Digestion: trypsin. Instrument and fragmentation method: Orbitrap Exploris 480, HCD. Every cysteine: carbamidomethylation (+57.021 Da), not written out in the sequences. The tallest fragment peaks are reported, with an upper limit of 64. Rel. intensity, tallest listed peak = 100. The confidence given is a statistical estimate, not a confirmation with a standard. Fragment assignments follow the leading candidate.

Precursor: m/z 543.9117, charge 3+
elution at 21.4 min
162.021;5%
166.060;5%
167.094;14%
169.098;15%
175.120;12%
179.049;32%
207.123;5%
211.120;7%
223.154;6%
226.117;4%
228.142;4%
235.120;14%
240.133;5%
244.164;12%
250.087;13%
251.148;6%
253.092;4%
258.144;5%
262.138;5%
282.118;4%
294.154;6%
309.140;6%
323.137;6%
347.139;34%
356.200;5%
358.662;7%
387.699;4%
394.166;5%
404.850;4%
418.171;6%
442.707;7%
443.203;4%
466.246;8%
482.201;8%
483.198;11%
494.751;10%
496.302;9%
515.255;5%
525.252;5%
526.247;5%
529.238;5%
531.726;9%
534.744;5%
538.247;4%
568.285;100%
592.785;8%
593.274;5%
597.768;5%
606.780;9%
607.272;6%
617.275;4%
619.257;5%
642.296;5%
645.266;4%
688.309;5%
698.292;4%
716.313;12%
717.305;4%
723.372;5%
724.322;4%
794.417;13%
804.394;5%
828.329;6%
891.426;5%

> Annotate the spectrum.
179.049 y1 +C
250.087 y2 +A
347.139 y3 +P
418.171 y4 +A
828.329 y8
483.198 y9 2+ +H
531.726 y10 2+ +P
228.142 b2 +AR
356.200 b3 +Q
568.285 b5 +PD
538.247 b10 2+
606.780 b11 2+ +H
642.296 b12 2+ +A
211.120 b2-NH3
529.238 b10-H2O 2+
597.768 b11-H2O 2+
169.098 internal AP
207.123 internal PH-CO
226.117 internal QP
235.120 internal PH
240.133 internal APA
253.092 internal HN(+0.98)

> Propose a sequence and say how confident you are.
{"ARQPDPHN(+0.98)GTHAPAC": 0.95}

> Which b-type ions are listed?
b2, b3, b5, b10, b11 and b12.

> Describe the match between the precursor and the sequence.
The calculated value is m/z 543.9111, and the resulting error is +1.2 ppm.